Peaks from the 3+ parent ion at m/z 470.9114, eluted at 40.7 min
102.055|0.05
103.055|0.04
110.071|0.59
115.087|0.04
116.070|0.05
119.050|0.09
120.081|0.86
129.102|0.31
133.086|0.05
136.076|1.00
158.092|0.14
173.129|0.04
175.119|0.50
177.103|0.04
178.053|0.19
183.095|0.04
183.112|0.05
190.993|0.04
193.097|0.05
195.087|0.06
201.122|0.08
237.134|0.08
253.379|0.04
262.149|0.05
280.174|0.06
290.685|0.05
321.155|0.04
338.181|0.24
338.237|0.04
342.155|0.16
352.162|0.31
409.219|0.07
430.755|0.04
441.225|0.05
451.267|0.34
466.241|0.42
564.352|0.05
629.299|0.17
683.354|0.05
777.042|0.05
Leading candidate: FGHVIEVYGFSR - confident, 99%
Molecular formula: C67H95N17O17
Calculated mass: 1409.7092 Da
Error: +2.3 ppm
Bond coverage: 8 of 11
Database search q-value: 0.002
Peak assignments: 102.055 -> imm E | 110.071 -> imm H | 120.081 -> imm F | 136.076 -> imm Y | 158.092 -> y1-NH3 | 175.119 -> y1 | 177.103 -> a2 | 195.087 -> internal GH | 237.134 -> internal HV | 262.149 -> y2 | 342.155 -> b3 | 409.219 -> y3 | 441.225 -> b4 | 466.241 -> y4 | 629.299 -> y5 | 683.354 -> b6

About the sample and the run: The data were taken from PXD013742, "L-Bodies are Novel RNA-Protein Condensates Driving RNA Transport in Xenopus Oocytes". Sample source (organism): Xenopus laevis. The sample: material: oocyte lysate, cross-linked, size-exclusion void-volume fractions; time: stage II oocyte. Digestion of the proteins employed trypsin. The spectra were recorded on Q Exactive.